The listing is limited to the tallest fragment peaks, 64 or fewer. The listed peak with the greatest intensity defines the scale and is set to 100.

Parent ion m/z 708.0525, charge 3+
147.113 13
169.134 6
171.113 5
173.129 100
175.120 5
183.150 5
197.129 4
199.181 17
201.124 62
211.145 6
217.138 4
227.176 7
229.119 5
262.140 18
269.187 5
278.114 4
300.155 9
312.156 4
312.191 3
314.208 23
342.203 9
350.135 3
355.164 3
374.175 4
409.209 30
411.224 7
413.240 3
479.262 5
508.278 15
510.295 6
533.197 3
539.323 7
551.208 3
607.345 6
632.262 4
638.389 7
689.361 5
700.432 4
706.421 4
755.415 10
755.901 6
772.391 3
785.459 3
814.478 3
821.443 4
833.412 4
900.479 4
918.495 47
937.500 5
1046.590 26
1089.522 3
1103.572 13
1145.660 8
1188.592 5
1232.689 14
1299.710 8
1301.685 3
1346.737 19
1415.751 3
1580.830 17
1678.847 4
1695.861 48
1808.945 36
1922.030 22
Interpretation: SLLLDAYNSVKPDVVVFDK (prob. 99%)
Modifications: none | Chemical formula: C98H156N22O30 | Mass error: -0.0 ppm | Share of listed intensity explained: 79% | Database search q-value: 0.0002
Peak labels:
m/z 147.11: y1
m/z 173.13: a2
m/z 199.18: int. LL-CO
m/z 201.12: b2
m/z 227.18: int. LL
m/z 229.12: int. LD
m/z 262.14: y2
m/z 278.11: int. YN
m/z 300.16: int. LDA
m/z 312.16: int. PDV
m/z 314.21: b3
m/z 342.20: int. LLD
m/z 350.14: int. DAY
m/z 409.21: y3
m/z 411.22: y7++
m/z 413.24: int. LLDA
m/z 508.28: y4
m/z 510.30: int. PDVVV
m/z 607.35: y5
m/z 706.42: y6
m/z 821.44: y7
m/z 900.48: y8-H2O
m/z 918.50: y8
m/z 1046.59: y9
m/z 1145.66: y10
m/z 1232.69: y11
m/z 1346.74: y12
m/z 1580.83: y14
m/z 1678.85: y15-NH3
m/z 1695.86: y15
m/z 1808.95: y16
m/z 1922.03: y17

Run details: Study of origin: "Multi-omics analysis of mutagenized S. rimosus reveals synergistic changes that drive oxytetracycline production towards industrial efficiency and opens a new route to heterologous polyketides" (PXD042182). Origin (species): Streptomyces rimosus subsp. rimosus. Experimental condition: material: cells. The digesting enzyme was trypsin. These spectra were measured on Q Exactive HF. Note that fragments of known charge are reported as if singly charged.